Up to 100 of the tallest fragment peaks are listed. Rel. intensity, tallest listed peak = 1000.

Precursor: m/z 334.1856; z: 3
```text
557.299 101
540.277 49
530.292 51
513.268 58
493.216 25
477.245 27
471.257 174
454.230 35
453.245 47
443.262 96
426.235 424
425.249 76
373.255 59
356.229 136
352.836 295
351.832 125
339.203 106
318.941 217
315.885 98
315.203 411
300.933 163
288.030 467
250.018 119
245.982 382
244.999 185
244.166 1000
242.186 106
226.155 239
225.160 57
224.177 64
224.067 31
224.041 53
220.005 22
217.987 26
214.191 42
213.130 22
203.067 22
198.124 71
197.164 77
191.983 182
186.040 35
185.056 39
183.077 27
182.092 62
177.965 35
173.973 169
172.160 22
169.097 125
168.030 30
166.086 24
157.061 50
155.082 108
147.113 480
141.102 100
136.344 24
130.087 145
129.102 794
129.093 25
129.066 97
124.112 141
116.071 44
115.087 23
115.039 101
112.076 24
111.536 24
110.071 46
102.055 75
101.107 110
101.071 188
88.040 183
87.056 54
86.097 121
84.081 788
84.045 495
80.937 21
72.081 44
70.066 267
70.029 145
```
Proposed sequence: KLNDSQAPK
Assignment confidence: high
Modified residues: none; Formula: C42H73N13O15; Precursor error: +0.1 ppm; Share of listed intensity explained: 61%; Backbone bonds with an ion: 7 of 8; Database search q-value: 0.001; Protein: Immunoglobulin G-binding protein A (spa, P38507); Position in protein: 84-92; Protein's organism: Staphylococcus aureus; Neutral mass: 999.535 Da; Cleavage: one end was not made by the enzyme
Peak assignments: 70.07: imm. P | 84.05: imm. Q-NH3 | 84.08: imm. K-NH3 | 86.10: imm. L/I | 87.06: imm. N | 88.04: imm. D | 101.07: imm. Q | 101.11: a1+ | 129.10: y1-H2O+ | 130.09: y1-NH3+ | 147.11: y1+ | 214.19: a2+ | 224.18: b2-H2O+ | 225.16: b2-NH3+ | 226.16: y2-H2O+ | 242.19: b2+ | 244.17: y2+ | 315.20: y3+ | 339.20: b3-NH3+ | 356.23: b3+ | 425.25: y4-H2O+ | 426.24: y4-NH3+ | 443.26: y4+ | 453.25: b4-H2O+ | 454.23: b4-NH3+ | 471.26: b4+ | 513.27: y5-NH3+ | 530.29: y5+ | 540.28: b5-H2O+

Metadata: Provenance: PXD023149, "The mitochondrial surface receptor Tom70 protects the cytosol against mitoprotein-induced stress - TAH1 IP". The biological material was derived from Saccharomyces cerevisiae. Recorded for this sample: material: cell lysate; extract: GFP-Trap immunoprecipitate. The digestion used trypsin. Spectra from Q Exactive HF. Fragment m/z values are singly charged equivalents where a charge could be assigned, and as recorded otherwise.